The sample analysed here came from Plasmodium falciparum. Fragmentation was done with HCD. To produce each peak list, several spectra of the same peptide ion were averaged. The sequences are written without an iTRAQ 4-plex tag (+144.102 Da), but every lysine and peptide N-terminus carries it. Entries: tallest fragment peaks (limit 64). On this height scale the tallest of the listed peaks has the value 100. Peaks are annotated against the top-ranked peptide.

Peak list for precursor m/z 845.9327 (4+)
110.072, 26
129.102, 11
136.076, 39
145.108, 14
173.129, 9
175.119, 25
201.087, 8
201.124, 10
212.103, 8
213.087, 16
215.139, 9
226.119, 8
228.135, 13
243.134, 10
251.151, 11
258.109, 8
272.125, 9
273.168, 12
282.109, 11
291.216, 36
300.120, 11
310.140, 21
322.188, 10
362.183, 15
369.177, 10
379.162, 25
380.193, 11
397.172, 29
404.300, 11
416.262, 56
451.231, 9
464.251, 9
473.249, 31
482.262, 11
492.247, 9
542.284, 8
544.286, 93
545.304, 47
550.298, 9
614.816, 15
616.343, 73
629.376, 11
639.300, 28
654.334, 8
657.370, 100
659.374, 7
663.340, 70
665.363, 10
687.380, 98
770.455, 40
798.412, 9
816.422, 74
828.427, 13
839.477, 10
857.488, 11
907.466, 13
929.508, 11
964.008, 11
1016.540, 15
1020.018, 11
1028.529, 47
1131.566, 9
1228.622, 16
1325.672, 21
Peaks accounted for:
175.119 → y1
416.262 → y4
545.304 → y5
616.343 → y6
687.380 → y7
816.422 → y8
929.508 → y9
1016.540 → y10
1131.566 → y11
614.816 → y12^2
1325.672 → y13
663.340 → y13^2
273.168 → b1
473.249 → b3
544.286 → b4
657.370 → b5
770.455 → b6
857.488 → b7
1228.622 → b10
907.466 → b15^2
964.008 → b16^2
1028.529 → b17^2
798.412 → y8-H2O
654.334 → y13-H2O^2
839.477 → b7-H2O
1020.018 → b17-NH3^2
629.376 → a5
173.129 → int(LS-CO)
201.087 → int(AE)
201.124 → int(LS)
213.087 → int(PD)
215.139 → int(TL)
243.134 → int(LE)
251.151 → int(HL)
258.109 → int(QE)
272.125 → int(AEA)
282.109 → int(PDS-H2O)
300.120 → int(PDS)
310.140 → int(PPD)
322.188 → int(LAH)
362.183 → int(HLE-H2O)
380.193 → int(HLE)
397.172 → int(PPDS)
451.231 → int(AHLE)
639.300 → int(PPDSLE)
110.072 → immonium H
136.076 → immonium Y
145.108 → whole tag
Rank 1: QAEAILSNQEYTLAHLEPPDSLEAAEAGIR
Est. probability: 0.99
Mods: only the fixed ones; Bond coverage: 20 of 29; Order not shown by the fragments: A2-E3, N8-E10, Y11-H15, A27-I29